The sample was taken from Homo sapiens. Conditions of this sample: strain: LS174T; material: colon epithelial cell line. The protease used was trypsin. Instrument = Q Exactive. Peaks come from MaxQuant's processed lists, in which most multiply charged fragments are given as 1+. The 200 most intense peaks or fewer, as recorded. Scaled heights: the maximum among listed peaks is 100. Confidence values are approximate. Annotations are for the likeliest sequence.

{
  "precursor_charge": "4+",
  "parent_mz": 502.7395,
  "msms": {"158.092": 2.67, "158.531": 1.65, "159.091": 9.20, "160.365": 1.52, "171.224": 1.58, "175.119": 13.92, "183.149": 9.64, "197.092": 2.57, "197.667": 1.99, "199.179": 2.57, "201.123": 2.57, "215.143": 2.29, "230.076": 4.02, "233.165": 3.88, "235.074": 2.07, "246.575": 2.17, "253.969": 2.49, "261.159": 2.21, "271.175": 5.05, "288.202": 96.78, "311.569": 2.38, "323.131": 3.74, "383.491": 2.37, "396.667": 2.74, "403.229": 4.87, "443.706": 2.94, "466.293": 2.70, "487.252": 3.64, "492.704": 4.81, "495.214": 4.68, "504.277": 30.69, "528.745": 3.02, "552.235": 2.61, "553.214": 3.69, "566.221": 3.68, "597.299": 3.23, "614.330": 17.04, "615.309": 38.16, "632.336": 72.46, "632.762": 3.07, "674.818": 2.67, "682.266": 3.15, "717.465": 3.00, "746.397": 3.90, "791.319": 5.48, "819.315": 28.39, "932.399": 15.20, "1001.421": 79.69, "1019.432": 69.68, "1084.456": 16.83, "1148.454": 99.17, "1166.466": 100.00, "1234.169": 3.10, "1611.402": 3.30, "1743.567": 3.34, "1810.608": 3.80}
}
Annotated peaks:
175.119	y1+
288.202	y2+
403.229	y3+
632.336	y5+
230.076	b2+
553.214	b4+
819.315	b6+
932.399	b7+
1019.432	b8+
1166.466	b9+
158.092	y1-NH3+
271.175	y2-NH3+
487.252	y4-NH3+
614.330	y5-H2O+
615.309	y5-NH3+
1001.421	b8-H2O+
1148.454	b9-H2O+
791.319	a6+
201.123	int IS
235.074	int SM[Oxidation]
159.091	imm W
Peptide: DNWHEHISM[Oxidation]PLQTDLR
Est. probability: 99%
Modified residues: oxidation on M9 | Chemical formula: C86H130N26O28S | Calculated mass: 2006.9269 Da | Precursor error: +1.0 ppm | Share of listed intensity explained: 82% | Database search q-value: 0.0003 | Protein match: Serine/threonine-protein kinase/endoribonuclease IRE2 (ERN2, Q76MJ5) | Organism: Homo sapiens | Residues whose order the peaks leave open: D1-N2, W3-H4, E5-H6, P10-L11, Q12-T13